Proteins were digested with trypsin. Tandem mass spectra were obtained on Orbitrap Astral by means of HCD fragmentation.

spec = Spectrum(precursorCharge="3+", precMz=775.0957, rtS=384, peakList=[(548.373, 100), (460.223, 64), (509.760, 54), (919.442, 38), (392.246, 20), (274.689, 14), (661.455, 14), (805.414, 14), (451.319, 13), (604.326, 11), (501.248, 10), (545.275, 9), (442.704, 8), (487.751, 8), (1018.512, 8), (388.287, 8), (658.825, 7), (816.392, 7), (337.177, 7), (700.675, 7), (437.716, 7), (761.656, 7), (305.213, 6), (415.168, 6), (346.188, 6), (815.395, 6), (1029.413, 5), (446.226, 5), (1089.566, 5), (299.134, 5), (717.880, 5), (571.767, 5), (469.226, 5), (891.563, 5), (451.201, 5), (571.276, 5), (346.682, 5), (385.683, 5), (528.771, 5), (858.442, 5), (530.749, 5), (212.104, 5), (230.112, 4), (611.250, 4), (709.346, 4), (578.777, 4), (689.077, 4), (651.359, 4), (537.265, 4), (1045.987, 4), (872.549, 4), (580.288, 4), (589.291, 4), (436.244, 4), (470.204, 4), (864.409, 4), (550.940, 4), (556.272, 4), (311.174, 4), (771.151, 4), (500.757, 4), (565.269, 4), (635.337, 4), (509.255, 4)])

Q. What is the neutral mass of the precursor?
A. Neutral mass = 3 × (m/z − 1.00728) = 2322.265 Da.

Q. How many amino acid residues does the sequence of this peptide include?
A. 18 residues in total.

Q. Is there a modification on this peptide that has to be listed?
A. Yes. Present: a TMTpro tag on the N-terminus and a TMTpro tag on K18.

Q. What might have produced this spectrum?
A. [TMTpro]-SPDSNNVASSAVGTALPK[TMTpro]
P(correct): 0.99

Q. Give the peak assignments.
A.
451.319 → y_1
548.373 → y_2
274.689 → y_2++
661.455 → y_3
392.246 → b_1
604.326 → b_3
919.442 → b_6
1018.512 → b_7
872.549 → y_6-H2O
212.104 → int. GTA-H2O
230.112 → int. GTA
305.213 → intact tag

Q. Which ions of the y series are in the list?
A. y1, y2 and y3.

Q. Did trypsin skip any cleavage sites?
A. No, none.

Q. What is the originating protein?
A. Probable E3 ubiquitin-protein ligase HECTD4 (HECTD4, Q9Y4D8), residues 2342 to 2359.

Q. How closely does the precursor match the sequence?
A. -1.0 ppm, based on a calculated m/z of 775.0965.